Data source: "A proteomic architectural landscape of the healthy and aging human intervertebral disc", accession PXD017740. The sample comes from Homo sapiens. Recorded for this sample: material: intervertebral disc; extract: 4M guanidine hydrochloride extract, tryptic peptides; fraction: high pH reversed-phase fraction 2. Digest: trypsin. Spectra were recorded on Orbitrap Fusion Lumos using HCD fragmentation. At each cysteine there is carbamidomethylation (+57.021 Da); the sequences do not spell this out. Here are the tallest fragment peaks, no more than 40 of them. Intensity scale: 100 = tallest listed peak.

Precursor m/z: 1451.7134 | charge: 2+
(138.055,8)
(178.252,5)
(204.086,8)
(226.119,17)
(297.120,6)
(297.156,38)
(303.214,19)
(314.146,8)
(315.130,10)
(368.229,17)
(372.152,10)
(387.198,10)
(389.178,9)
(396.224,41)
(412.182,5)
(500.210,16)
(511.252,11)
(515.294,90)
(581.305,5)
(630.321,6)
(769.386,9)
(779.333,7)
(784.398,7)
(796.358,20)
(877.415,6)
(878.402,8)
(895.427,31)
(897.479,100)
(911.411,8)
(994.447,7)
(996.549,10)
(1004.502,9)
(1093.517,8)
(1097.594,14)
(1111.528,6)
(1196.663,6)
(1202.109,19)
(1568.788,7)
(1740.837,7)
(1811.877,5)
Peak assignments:
897.479,y8
515.294,y4
396.224,internal-PQAV
297.156,internal-PQA
895.427,b9
796.358,b8
1202.109,y23²⁺
303.214,y2
226.119,internal-QP
500.210,b5
1097.594,y10
315.130,b3
372.152,b4
996.549,y9
1004.502,y19²⁺
314.146,internal-QGQ
878.402,b9-NH3
1740.837,y16
1568.788,y14
779.333,b8-NH3
1196.663,y11
297.120,b3-H2O
630.321,y5
877.415,b9-H2O
1811.877,y17
Peptide matches:
  DAQGQPQAVPVAGDENEVTVPGLDPDRK (confidence 0.99)
Mods: none
Molecular formula: C122H196N36O46
Calculated monoisotopic mass: 2901.4104 Da
Precursor mass error: +0.6 ppm
Intensity explained: 81%
Bonds covered: 15 of 27
Protein match: Tenascin-X (TNXB, P22105)
Position in protein: 1297-1324
Species: Homo sapiens
Observed mass: 2901.412 Da
Residues whose order the peaks leave open: D1-Q3, P6-A8, P10-V11, G13-D14, E15-E17, P21-L23, P25-D26, R27-K28